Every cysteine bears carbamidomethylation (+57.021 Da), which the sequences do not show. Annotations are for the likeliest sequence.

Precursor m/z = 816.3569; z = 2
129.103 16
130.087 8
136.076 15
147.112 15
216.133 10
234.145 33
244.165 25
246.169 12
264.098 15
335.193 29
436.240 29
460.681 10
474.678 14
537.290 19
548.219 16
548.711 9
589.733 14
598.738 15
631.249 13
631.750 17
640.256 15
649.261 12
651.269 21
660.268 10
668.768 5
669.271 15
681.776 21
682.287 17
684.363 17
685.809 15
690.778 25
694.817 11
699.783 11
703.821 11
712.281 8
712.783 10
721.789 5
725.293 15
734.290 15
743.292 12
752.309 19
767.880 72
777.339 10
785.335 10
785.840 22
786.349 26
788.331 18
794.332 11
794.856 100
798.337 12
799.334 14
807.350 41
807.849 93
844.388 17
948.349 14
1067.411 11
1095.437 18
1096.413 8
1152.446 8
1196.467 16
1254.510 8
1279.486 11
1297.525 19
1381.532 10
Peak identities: 147.112 = y1 +K | 234.145 = y2 +S | 335.193 = y3 +T | 436.240 = y4 +T | 537.290 = y5 +T | 684.363 = y6 +F | 844.388 = y7 +C | 264.098 = b2 +[Carbamyl]-GY | 651.269 = b5 +ACR | 788.331 = b6 +H | 948.349 = b7 +C | 474.678 = b7++ | 1095.437 = b8 +F | 548.219 = b8++ | 1196.467 = b9 +T | 598.738 = b9++ | 1297.525 = b10 +T | 649.261 = b10++ | 699.783 = b11++ +T | 743.292 = b12++ +S | 129.103 = y1-H2O | 130.087 = y1-NH3 | 216.133 = y2-H2O | 589.733 = b9-H2O++ | 1279.486 = b10-H2O | 640.256 = b10-H2O++ | 1381.532 = b11-NH3 | 690.778 = b11-H2O++ | 734.290 = b12-H2O++ | 807.350 = p-H2O++ | 807.849 = p-NH3++ | 136.076 = Imm-Y
Hits:
1) [Carbamyl]-GYACRHCFTTTSK (confidence 99%)
Calculated monoisotopic mass: 1630.6980 Da | Matched intensity: 53% | Bond coverage: 9 of 12 | From protein: Arginine-glutamic acid dipeptide repeats protein (RERE, Q9P2R6) | Location: 504-516 | Taxon: Homo sapiens | Measured neutral mass: 1630.699 Da | Residues the ladder does not order: G1-Y2, A3-R5

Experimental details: The sample was prepared from Homo sapiens. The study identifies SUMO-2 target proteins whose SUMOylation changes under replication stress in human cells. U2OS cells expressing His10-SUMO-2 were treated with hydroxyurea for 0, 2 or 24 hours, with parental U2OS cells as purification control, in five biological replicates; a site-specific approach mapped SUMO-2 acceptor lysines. Conditions of this sample: strain: U2OS; treatment: untreated; time: 0 h; extract: His10-SUMO-2 conjugate purification (denaturing). Digestion protease: trypsin. Fragmented by HCD.